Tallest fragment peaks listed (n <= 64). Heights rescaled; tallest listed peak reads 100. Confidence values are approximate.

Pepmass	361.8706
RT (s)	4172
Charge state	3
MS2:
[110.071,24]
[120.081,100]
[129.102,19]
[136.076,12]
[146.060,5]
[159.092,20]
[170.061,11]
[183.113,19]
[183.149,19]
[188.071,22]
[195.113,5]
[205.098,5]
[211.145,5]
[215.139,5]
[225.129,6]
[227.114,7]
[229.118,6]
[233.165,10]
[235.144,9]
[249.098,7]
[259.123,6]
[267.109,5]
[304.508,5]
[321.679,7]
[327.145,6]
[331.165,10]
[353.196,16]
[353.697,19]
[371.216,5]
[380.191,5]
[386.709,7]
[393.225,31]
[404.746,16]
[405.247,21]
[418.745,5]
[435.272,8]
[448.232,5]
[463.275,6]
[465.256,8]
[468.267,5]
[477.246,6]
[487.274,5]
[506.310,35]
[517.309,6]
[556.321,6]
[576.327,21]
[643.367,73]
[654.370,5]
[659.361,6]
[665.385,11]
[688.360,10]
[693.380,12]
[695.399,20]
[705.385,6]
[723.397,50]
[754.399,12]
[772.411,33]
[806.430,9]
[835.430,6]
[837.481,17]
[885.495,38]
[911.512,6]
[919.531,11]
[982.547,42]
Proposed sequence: TPLEHIFRA
Conf.: 0.99
Modified residues: none | Monoisotopic mass: 1082.5873 Da | Matched intensity: 46% | Bond coverage: 6 of 8 | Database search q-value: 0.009 | Source protein: Raftlin (RFTN1, Q14699) | Position in protein: 95-103 | Species: Homo sapiens | Neutral mass: 1082.590 Da | Residues the ladder does not order: F7-A9
Assigned peaks: immonium H 110.071; immonium F 120.081; internal PL-CO 183.149; internal PL 211.145; internal EH-H2O 249.098; internal EH 267.109; internal LEH 380.191; y6(2+) 386.709; y3 393.225; internal PLEH 477.246; y4 506.310; y5 643.367; y6-H2O 754.399; y6 772.411; y7 885.495; y8 982.547

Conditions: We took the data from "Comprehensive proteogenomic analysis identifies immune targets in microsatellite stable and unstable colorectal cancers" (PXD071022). Organism: Homo sapiens. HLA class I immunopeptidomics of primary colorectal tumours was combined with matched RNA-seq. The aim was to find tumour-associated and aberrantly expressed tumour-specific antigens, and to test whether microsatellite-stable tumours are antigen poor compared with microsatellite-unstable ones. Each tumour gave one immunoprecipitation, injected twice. Conditions of this sample: material: primary tumor tissue (colon); clinical group: colorectal adenocarcinoma; extract: HLA class I peptides (W6/32 immunoprecipitation). Note that the peptides were measured with no protease digestion. Run on Orbitrap Ascend.